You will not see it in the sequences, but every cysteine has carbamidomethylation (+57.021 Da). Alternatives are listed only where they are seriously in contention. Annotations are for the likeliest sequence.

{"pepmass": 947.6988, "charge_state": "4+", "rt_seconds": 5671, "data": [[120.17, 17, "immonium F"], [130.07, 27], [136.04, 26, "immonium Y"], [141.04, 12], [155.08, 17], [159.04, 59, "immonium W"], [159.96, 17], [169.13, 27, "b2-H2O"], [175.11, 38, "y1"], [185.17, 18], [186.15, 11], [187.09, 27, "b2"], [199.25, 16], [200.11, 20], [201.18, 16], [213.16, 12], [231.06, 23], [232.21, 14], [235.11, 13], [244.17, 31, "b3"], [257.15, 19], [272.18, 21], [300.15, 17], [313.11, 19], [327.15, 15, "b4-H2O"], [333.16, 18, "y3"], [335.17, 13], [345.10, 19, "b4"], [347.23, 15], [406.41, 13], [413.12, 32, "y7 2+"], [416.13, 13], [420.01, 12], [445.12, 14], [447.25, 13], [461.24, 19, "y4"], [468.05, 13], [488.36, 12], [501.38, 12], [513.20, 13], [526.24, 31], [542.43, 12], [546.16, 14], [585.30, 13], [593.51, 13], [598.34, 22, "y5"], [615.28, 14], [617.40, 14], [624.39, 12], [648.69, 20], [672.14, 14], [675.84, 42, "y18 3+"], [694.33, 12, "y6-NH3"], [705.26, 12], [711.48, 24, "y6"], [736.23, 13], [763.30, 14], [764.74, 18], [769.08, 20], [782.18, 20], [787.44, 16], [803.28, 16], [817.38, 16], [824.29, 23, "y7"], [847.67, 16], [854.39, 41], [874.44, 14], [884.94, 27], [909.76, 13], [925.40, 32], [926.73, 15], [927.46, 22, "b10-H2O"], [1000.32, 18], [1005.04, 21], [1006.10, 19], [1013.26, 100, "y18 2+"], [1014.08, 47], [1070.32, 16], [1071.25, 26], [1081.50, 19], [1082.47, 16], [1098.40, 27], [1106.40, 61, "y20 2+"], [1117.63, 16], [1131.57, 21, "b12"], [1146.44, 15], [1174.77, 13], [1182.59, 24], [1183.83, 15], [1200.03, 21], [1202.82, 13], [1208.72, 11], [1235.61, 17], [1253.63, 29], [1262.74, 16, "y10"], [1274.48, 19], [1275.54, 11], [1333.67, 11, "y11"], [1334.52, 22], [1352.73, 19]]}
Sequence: ADGTPVSTDTGEIFWGEPGTNGQHAFYQLLHQGTR (strong)
Bonds covered: 14 of 34 | Species: Mycolicibacterium smegmatis | Measured neutral mass: 3786.766 Da | Order not shown by the fragments: A1-D2, P5-E12, I13-W15, G16-E17, P18-H24, F26-Q28, G33-T34

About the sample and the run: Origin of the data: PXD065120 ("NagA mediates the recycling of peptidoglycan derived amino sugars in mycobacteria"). The sample was sourced from Mycolicibacterium smegmatis. Cells grown in 7H9 to OD600 0.8, lysed by lysozyme, bead-beating and sonication; proteins run briefly on SDS-PAGE, in-gel trypsin digestion; nanoLC on Orbitrap Fusion, HCD, label-free. Sample conditions: material: whole cells; medium: Middlebrook 7H9; time: mid-exponential phase (OD600 0.8); genotype: nagA deletion mutant. The peptides result from digestion with trypsin. Instrument for these spectra: Orbitrap Fusion. Fragment tolerance: 0.5 m/z.